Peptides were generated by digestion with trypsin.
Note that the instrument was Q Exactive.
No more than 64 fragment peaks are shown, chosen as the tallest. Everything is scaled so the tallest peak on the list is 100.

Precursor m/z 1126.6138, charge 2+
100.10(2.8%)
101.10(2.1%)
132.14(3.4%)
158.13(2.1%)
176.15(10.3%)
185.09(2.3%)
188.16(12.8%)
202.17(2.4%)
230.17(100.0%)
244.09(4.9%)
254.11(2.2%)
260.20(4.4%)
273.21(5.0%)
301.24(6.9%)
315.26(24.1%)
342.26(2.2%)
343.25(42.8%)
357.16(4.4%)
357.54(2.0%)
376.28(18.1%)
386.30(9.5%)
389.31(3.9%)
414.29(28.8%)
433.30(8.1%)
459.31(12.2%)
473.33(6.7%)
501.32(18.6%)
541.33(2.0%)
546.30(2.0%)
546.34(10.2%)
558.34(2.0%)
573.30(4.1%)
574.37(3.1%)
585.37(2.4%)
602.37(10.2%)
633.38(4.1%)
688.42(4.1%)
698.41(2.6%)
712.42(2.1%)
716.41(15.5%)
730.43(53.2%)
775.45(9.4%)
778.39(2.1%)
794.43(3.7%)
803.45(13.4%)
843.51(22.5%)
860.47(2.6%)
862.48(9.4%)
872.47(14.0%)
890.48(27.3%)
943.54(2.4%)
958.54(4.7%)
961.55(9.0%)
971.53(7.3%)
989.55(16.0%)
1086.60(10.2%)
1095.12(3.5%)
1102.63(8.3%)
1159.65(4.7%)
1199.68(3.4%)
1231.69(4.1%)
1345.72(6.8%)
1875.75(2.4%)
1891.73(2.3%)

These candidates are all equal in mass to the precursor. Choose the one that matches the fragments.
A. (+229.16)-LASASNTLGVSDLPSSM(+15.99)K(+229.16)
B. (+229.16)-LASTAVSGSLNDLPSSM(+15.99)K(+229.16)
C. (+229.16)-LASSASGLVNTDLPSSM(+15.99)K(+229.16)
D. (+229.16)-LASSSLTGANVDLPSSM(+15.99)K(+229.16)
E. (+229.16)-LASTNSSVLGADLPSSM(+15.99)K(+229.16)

Best fit: E

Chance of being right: 99%
Fragment ions: 230.17 (intact tag) | 730.43 (y5-CH4SO) | 343.25 (b1) | 414.29 (b2) | 890.48 (b7) | 315.26 (a1) | 843.51 (y6-CH4SO) | 501.32 (b3) | 376.28 (y1) | 989.55 (b8) | 716.41 (b5) | 872.47 (b7-H2O) | 803.45 (b6) | 459.31 (y2-CH4SO) | 1086.60 (y9-CH4SO) | 602.37 (b4) | 546.34 (y3-CH4SO) | 386.30 (a2) | 862.48 (a7) | 775.45 (a6) | 961.55 (a8) | 1102.63 (b9) | 971.53 (b8-H2O) | 1345.72 (b12) | 473.33 (a3) | 244.09 (int(GAD)) | 1159.65 (b10) | 958.54 (y7-CH4SO) | 688.42 (a5) | 633.38 (y4-CH4SO) | 794.43 (y5) | 1199.68 (y10-CH4SO) | 574.37 (a4) | 698.41 (b5-H2O) | 185.09 (int(PS))